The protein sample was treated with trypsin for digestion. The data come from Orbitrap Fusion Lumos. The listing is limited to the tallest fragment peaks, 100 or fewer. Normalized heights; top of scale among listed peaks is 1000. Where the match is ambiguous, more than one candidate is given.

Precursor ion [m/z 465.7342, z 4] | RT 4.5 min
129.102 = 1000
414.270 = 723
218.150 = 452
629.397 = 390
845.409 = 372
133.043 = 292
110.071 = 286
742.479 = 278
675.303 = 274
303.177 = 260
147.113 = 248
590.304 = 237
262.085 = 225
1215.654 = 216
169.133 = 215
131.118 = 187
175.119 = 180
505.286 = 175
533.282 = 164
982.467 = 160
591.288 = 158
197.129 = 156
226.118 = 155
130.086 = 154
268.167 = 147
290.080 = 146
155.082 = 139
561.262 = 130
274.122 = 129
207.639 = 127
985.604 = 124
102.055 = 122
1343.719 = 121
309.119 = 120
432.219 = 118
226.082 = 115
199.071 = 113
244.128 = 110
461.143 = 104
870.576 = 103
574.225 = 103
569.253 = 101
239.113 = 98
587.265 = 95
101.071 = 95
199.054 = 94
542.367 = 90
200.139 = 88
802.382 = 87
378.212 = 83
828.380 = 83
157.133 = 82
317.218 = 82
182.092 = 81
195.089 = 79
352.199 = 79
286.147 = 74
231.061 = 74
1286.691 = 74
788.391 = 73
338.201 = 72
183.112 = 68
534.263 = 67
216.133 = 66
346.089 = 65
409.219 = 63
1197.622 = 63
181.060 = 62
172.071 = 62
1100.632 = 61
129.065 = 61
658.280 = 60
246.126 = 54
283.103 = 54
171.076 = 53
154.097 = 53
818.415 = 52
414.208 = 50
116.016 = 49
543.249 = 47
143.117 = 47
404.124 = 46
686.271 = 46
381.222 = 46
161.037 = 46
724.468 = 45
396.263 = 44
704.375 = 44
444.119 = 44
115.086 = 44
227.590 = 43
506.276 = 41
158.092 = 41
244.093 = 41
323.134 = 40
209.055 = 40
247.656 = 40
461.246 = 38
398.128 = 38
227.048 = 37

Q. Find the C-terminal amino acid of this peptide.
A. Lysine, symbol K.

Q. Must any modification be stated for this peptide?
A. Yes. The peptide carries the following: carbamidomethylation on C2.

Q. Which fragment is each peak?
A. 147.11 (y1); 218.15 (y2); 317.22 (y3); 414.27 (y4); 207.64 (y4(2+)); 542.37 (y5); 629.40 (y6); 742.48 (y7); 870.58 (y8); 985.60 (y9); 1100.63 (y10); 1215.65 (y11); 1286.69 (y12); 1343.72 (y13); 274.12 (b2); 574.23 (b5); 129.10 (y1-H2O); 130.09 (y1-NH3); 200.14 (y2-H2O); 396.26 (y4-H2O); 724.47 (y7-H2O); 246.13 (a2); 244.09 (int(GAD)); 268.17 (int(PVA)); 346.09 (int(DDD)); 404.12 (int(C(+57.02)EN)); 461.14 (int(C(+57.02)ENG)); 102.06 (E immonium); 133.04 (C(cam) immonium)

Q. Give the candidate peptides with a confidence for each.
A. IC(+57.02)ENGADDDKLSKPVAK
Conf.: 0.99